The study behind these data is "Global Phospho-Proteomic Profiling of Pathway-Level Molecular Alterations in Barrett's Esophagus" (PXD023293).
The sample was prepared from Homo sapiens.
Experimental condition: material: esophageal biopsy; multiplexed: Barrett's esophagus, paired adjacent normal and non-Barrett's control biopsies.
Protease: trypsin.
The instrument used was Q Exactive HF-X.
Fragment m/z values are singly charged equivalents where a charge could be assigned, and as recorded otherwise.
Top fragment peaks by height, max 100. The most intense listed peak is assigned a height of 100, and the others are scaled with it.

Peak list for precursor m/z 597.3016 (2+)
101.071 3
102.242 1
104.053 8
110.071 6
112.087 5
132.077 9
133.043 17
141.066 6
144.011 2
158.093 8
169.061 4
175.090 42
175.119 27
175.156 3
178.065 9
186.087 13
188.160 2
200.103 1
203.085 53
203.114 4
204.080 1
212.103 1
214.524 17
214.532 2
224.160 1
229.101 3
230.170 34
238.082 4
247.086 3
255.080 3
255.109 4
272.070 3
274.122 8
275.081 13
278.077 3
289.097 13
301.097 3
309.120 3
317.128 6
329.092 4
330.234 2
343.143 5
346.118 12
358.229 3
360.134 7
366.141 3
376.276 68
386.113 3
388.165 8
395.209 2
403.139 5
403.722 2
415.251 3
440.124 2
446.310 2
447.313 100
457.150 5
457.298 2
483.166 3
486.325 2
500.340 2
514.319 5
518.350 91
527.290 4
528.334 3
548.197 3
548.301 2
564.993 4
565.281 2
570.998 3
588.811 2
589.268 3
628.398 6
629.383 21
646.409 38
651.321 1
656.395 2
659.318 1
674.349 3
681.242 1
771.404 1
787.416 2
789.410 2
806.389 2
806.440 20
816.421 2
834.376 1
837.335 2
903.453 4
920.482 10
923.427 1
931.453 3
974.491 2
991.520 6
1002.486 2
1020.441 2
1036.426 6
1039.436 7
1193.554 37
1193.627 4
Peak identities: 447.313 y2, 518.350 y3, 376.276 y1, 203.085 b2, 175.090 a2, 646.409 y4, 230.170 intact tag, 629.383 y4-NH3, 806.440 y5, 133.043 imm(C(cam)), 275.081 int NC(+57.02), 186.087 int AN, 289.097 int C(+57.02)Q, 346.118 int ANC(+57.02), 920.482 y6, 388.165 b4, 158.093 int AN-CO, 274.122 b3, 104.053 imm(M), 360.134 int C(+57.02)QA, 628.398 y4-H2O, 991.520 y7, 317.128 int MAN, 403.139 int NC(+57.02)Q, 903.453 y6-NH3, 548.197 b5, 101.071 imm(Q), 247.086 int NC(+57.02)-CO, 395.209 y5-NH3 2+, 500.340 y3-H2O, 403.722 y5 2+, 974.491 y7-NH3, 789.410 y5-NH3, 200.103 int QA
What it could be:
1. AMANC(+57.02)QAAK(+229.16)	confident, 99%
PTMs: carbamidomethylation on C5 and a TMT 6/10/11-plex tag on K9
Mass error: -0.8 ppm
Explained intensity: 70%
Bonds covered: 7 of 8
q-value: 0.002
From protein: Fructose-bisphosphate aldolase B (ALDOB, P05062)
Location: 332-340